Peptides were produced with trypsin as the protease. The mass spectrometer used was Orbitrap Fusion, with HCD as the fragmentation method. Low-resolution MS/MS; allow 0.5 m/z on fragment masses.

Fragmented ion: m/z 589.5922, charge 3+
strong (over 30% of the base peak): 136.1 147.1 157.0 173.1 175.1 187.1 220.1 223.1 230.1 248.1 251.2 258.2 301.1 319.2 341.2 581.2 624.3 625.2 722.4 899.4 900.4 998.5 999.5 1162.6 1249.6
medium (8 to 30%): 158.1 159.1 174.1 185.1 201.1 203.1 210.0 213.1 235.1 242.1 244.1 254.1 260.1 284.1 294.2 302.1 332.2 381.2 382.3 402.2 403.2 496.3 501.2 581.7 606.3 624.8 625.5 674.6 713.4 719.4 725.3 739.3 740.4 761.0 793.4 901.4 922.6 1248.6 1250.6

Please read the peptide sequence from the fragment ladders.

Converting the precursor at m/z 589.5922 (3+) to neutral mass gives 1765.755 Da.

y ladder from the C-terminus, baseline water + proton = 19.018:
y1 147.1: +128.1 = K/Q
y2 294.2: +147.1 = F
y3 381.2: +87.0 = S
y4 496.3: +115.1 = D
y5 624.3: +128.0 = K/Q
y6 739.3: +115.0 = D
y7 899.4: +160.1 = C(+57.02)
y8 998.5: +99.1 = V
y10 1248.6: +250.1 = a gap that may be H + L/I, or S + Y (this step gives no order)
From the final y ion to the whole peptide (MH+): 518.2 = a gap of unknown composition

Beginning at a proton (1.007), read the b ions from the N-terminus:
b2 248.1: +247.1 = a gap that may be C(+57.02) + S (this step gives no order)
b3 319.2: +71.1 = A

From b 319.2, y 1248.6 and the neutral mass: 200.0 = a gap that may be A + E, or L/I + S, or T + V (this step gives no order)

Sequence with mass gaps: <gap 247.1>A<gap 200.0><gap 250.1>VC(+57.02)D(K/Q)DSF(K/Q).

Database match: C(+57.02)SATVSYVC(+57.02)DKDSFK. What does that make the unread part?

- C(+57.02)S: calculated 247.063, observed 247.1
- TV: calculated 200.116, observed 200.0
- SY: calculated 250.095, observed 250.1
Peptide mass: 1765.765 Da (calculated).

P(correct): 99%
Labelled peaks: imm. Y 136.1 | a2 220.1 | b2 248.1 | y7 899.4 | y1 147.1 | y5 624.3 | y9^2 581.2 | y8 998.5 | y6-NH3 722.4 | b3 319.2 | y3 381.2 | b5^2 260.1 | y11^2 674.6 | b4-H2O 402.2 | y10 1248.6 | b6 or y5-H2O 606.3 | y12^2 725.3 | y4 496.3 | b5-H2O 501.2 | y2 294.2 | y6 739.3 | y10^2 624.8